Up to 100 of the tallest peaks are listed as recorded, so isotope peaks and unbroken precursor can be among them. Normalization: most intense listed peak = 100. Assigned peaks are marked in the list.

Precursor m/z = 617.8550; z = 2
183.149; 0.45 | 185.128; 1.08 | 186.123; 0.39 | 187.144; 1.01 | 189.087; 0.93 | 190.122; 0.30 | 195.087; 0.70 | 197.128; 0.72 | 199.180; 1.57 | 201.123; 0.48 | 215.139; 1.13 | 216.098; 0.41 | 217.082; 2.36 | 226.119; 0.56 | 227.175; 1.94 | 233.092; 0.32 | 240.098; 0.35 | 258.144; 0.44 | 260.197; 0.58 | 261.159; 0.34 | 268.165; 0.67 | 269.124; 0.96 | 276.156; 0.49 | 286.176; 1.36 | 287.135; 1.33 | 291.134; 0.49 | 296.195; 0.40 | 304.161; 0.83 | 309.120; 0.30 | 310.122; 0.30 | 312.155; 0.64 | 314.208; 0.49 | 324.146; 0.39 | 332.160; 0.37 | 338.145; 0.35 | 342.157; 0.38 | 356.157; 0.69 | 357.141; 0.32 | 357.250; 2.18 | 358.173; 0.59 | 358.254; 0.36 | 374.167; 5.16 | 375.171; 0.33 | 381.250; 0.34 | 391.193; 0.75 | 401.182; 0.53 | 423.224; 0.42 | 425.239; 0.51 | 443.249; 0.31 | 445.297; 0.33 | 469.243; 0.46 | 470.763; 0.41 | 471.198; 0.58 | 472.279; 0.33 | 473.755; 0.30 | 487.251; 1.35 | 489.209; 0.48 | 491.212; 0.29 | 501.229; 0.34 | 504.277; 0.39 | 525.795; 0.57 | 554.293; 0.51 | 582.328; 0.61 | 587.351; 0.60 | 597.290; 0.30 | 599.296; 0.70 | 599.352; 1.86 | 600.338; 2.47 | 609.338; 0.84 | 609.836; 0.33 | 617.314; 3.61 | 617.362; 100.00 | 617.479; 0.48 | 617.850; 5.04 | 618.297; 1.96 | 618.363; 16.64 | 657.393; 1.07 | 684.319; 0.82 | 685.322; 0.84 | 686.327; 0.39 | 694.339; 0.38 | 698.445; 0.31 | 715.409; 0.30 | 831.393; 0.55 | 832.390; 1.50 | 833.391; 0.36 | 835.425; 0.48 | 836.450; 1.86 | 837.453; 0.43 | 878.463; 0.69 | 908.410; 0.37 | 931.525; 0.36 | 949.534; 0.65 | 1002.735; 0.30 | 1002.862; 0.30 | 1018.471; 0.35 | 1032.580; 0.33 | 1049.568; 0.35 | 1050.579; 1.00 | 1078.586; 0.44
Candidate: unidentified
Observed mass: 1233.695 Da

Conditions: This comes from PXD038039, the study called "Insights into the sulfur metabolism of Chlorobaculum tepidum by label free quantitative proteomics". Species of origin: Chlorobaculum tepidum TLS. Sample details: material: whole cell lysate; time: 40 hours post incubation. For digestion, trypsin was used. Fragmented by HCD.